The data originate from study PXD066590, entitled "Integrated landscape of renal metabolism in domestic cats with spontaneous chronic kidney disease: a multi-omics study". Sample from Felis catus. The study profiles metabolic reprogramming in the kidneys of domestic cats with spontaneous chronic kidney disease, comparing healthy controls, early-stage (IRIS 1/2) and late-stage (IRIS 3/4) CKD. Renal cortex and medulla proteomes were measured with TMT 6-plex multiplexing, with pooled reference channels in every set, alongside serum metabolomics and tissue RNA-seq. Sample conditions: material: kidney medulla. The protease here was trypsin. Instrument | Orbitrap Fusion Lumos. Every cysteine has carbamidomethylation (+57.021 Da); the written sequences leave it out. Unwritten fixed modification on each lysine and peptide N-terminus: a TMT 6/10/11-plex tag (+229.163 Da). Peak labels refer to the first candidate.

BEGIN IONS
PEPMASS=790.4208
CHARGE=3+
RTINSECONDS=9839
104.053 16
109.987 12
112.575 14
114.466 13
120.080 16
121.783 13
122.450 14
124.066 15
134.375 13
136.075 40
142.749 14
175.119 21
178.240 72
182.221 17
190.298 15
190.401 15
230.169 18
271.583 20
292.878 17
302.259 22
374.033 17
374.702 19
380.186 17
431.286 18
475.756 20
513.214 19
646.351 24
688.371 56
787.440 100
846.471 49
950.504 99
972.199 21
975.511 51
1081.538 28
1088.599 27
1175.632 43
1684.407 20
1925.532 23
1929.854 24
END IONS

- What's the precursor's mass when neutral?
  2368.241 Da, the result of (m/z minus 1.00728) times 3.

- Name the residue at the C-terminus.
  Arginine, R.

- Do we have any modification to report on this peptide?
  No, none to report.

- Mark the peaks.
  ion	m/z
y1 +R	175.119
y6	646.351
y8 +SL	846.471
y9 +E	975.511
y10 +I	1088.599
y11 +S	1175.632
b4	688.371
b5 +V	787.440
b6 +Y	950.504
b7 +M	1081.538
imm. M	104.053
imm. Y	136.075
whole tag	230.169

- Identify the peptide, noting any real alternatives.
  #1 TVEEVYMLSIESLAEVTAR	0.99

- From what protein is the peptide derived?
  Family with sequence similarity 114 member A1 (FAM114A1, A0ABI7ZDH7), residues 437 to 455.

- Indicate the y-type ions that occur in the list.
  y1, y6, y8, y9, y10 and y11.

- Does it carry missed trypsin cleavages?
  None present.

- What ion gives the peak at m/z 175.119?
  The peak at m/z 175.119 comes from y1, that is, the last residue (R), charge 1+.